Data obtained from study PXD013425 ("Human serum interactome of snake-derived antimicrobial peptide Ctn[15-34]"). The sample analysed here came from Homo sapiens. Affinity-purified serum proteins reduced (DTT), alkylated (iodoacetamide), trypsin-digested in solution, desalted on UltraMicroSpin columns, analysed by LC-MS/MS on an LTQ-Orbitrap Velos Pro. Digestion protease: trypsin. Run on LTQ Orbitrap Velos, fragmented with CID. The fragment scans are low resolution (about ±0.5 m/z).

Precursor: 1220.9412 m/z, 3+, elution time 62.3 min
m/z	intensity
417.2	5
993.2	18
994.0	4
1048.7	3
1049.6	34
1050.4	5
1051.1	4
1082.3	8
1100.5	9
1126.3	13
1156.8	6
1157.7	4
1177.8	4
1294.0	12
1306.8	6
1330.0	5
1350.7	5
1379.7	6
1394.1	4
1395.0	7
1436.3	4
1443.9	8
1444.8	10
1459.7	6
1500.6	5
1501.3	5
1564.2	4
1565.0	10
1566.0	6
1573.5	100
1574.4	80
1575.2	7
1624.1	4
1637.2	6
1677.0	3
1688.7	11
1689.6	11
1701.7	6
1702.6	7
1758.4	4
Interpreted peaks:
b3+ 417.2
y16++ 993.2
y9+ 1048.7
y17++ 1049.6
y27+++ 1082.3
y18++ 1100.5
y28+++ 1126.3
y19++ 1156.8
y10+ 1177.8
y21++ 1294.0
y11+ 1306.8
y23++ 1394.1
b12-H2O+ 1444.8
y24++ 1459.7
y26++ 1573.5
b27++ 1637.2
b14+ 1677.0
y28++ 1688.7
b28++ 1701.7
Best candidate: WVMVPMMSLHHLTIPYFRDEELSC[Carbamidomethyl]TVVELK (confidence 99%)
Mods: carbamidomethylation on C24
Share of listed intensity explained: 58%
Source protein: Alpha-1-antichymotrypsin (SERPINA3, P01011)
Species: Homo sapiens
Neutral mass: 3659.802 Da